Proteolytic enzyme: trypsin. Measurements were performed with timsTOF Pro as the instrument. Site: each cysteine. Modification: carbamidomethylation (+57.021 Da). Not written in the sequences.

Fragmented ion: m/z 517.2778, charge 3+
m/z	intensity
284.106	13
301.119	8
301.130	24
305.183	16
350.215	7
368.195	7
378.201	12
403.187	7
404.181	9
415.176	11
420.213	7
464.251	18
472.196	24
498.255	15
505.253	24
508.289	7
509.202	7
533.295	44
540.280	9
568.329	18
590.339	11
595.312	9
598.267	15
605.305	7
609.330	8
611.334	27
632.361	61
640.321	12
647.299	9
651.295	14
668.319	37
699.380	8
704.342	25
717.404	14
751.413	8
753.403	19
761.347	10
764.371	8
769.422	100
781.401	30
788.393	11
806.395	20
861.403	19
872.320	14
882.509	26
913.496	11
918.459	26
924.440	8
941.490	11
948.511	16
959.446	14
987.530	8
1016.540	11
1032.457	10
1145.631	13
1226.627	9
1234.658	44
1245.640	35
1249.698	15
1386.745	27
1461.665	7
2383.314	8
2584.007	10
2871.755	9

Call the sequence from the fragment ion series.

A precursor at m/z 517.2778 with charge 3+ means a neutral mass of 1548.812 Da.

y series, C-terminal residue first, counted from water plus a proton (19.018):
y? 305.183: +286.165 = a stretch that the mass alone does not identify
y? 420.213: +115.030 = D
y? 533.295: +113.082 = L/I
y? 632.361: +99.066 = V
y? 769.422: +137.061 = H
y? 882.509: +113.087 = L/I
y? 1249.698: +367.189 = a stretch that the mass alone does not identify
y? 1386.745: +137.047 = H
Gap between the last y ion and the whole peptide (MH+): 163.07 = Y

b-ion ladder, read starting at the N-terminus, from a single proton (1.007):
b2 301.130: +300.123 = a gap (could be H + Y, or N + W, in either order)
b3 415.176: +114.046 = N
b4 472.196: +57.020 = G
b6 668.319: +196.123 = a gap (could be P + V, in either order)
b7 781.401: +113.082 = L/I
b8 918.459: +137.058 = H
b? 1245.640: +327.181 = a stretch that the mass alone does not identify
Mass difference, last b ion to MH+ minus H2O: 286.17 = a stretch that the mass alone does not identify

Reading, N- to C-terminus: YHNG<196.123>LHVLD<286.165> (unresolved stretches are given as masses). L stands for leucine or isoleucine, which have the same mass.

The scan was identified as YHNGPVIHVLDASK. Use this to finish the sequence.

196.123 = PV (calculated 196.121)
286.165 = ASK (calculated 286.164)
Total: 1548.805 Da calculated, 1548.812 Da from the precursor.

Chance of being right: 0.99
Annotated peaks: 301.130 = b2 | 305.183 = y3 | 368.195 = internal NGPV | 403.187 = y4-NH3 | 415.176 = b3 | 420.213 = y4 | 472.196 = b4 | 533.295 = y5 | 568.329 = y11++ | 632.361 = y6 | 640.321 = a6 | 651.295 = b6-NH3 | 668.319 = b6 | 751.413 = y7-H2O | 753.403 = a7 | 764.371 = b7-NH3 | 769.422 = y7 | 781.401 = b7 | 882.509 = y8 | 918.459 = b8 | 1245.640 = b11 | 1249.698 = y12 | 1386.745 = y13